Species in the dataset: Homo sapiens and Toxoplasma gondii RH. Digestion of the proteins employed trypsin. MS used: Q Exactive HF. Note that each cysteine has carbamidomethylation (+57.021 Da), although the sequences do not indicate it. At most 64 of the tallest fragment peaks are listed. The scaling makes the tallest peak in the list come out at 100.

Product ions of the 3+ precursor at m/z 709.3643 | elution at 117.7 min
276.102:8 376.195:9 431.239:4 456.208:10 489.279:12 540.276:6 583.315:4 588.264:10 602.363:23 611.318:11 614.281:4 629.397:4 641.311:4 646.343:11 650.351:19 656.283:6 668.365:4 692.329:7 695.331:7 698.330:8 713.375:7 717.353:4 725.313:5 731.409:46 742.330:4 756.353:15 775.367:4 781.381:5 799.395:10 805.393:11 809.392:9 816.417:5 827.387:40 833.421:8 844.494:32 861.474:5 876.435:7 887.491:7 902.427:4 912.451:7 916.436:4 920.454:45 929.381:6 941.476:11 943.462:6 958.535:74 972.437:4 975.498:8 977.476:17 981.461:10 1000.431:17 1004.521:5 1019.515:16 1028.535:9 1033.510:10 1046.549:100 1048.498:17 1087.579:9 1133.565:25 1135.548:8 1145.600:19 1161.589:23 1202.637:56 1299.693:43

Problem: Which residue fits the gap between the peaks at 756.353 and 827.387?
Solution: The gap equals 71.034 and corresponds to alanine (A), which has a residue mass of 71.037.

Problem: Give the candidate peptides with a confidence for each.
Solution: SEKDGAPAAPGVSDIELISNR (confidence 99%)

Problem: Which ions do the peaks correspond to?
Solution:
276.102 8 unknown
376.195 9 y(3)+
431.239 4 unknown
456.208 10 internal-PGVSD
489.279 12 y(4)+
540.276 6 unknown
583.315 4 unknown
588.264 10 b(6)+
602.363 23 y(5)+
611.318 11 unknown
614.281 4 unknown
629.397 4 unknown
641.311 4 unknown
646.343 11 unknown
650.351 19 y(12)++
656.283 6 unknown
668.365 4 unknown
692.329 7 unknown
695.331 7 unknown
698.330 8 unknown
713.375 7 unknown
717.353 4 unknown
725.313 5 unknown
731.409 46 y(6)+
742.330 4 unknown
756.353 15 b(8)+
775.367 4 unknown
781.381 5 unknown
799.395 10 a(9)+
805.393 11 unknown
809.392 9 unknown
816.417 5 unknown
827.387 40 b(9)+
833.421 8 unknown
844.494 32 y(7)+
861.474 5 unknown
876.435 7 unknown
887.491 7 unknown
902.427 4 unknown
912.451 7 unknown
916.436 4 unknown
920.454 45 unknown
929.381 6 unknown
941.476 11 unknown
943.462 6 unknown
958.535 74 unknown
972.437 4 unknown
975.498 8 unknown
977.476 17 unknown
981.461 10 b(11)+
1000.431 17 unknown
1004.521 5 unknown
1019.515 16 unknown
1028.535 9 y(9)-H2O+
1033.510 10 unknown
1046.549 100 y(9)+
1048.498 17 unknown
1087.579 9 unknown
1133.565 25 unknown
1135.548 8 unknown
1145.600 19 unknown
1161.589 23 unknown
1202.637 56 y(11)+
1299.693 43 y(12)+

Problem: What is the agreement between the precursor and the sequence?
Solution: That is an error of +2.8 ppm, since the calculated m/z is 709.3623.

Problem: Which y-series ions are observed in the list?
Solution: y3, y4, y5, y6, y7, y9, y11 and y12.